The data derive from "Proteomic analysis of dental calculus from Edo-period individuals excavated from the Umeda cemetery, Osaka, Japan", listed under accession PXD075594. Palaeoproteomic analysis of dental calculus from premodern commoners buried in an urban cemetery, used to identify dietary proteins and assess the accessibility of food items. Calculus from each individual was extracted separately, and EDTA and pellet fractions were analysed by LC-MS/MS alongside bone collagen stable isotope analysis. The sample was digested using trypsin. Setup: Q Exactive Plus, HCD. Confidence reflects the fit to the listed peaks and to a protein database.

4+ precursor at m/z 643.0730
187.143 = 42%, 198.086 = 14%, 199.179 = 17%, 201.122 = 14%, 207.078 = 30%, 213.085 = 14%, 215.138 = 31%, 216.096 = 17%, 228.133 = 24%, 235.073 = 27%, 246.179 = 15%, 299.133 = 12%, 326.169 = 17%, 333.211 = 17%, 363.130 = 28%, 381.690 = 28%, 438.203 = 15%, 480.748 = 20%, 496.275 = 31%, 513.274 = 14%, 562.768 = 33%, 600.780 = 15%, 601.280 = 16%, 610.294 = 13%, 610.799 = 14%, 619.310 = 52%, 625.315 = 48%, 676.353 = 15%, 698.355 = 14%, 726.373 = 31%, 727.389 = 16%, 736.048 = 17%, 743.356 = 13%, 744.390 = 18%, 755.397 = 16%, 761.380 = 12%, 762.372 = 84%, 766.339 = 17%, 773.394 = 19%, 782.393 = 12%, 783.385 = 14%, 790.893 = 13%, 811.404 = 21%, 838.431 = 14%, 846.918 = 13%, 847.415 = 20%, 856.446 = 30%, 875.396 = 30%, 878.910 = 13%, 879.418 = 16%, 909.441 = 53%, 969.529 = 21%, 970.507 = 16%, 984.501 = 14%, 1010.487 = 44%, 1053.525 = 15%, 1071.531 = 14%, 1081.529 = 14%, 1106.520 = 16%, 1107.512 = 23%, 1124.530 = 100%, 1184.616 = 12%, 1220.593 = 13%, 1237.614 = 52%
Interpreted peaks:
y2 246.18
y3 333.21
y4 496.28
y5 625.32
y6 762.37
y6²⁺ 381.69
y7 909.44
y8 1010.49
y9 1124.53
y9²⁺ 562.77
y10 1237.61
y10²⁺ 619.31
y12²⁺ 726.37
y13²⁺ 790.89
y17³⁺ 698.36
y18³⁺ 736.05
b2 235.07
b3 363.13
b7 875.40
b7²⁺ 438.20
y9-H2O 1106.52
y9-NH3 1107.51
y10-NH3 1220.59
y10-NH3²⁺ 610.80
y14-H2O²⁺ 838.43
b3-CH4SO 299.13
b7-CH4SO 811.40
b9-CH4SO 1053.53
b10-H2O²⁺ 600.78
b10-NH3²⁺ 601.28
a2 207.08
TI-CO internal 187.14
SQ-H2O internal 198.09
TI internal 215.14
SQ internal 216.10
NI internal 228.13
LERN internal 513.27
Hits:
- M(+15.99)SQLERNIETIINTFHQ(+0.98)YSVK as its M+1 isotope (probable)
Chemical formula: C112H178N30O37S
Calculated mass: 2567.2690 Da
Explained intensity: 71%
Cleavages seen: 15 of 20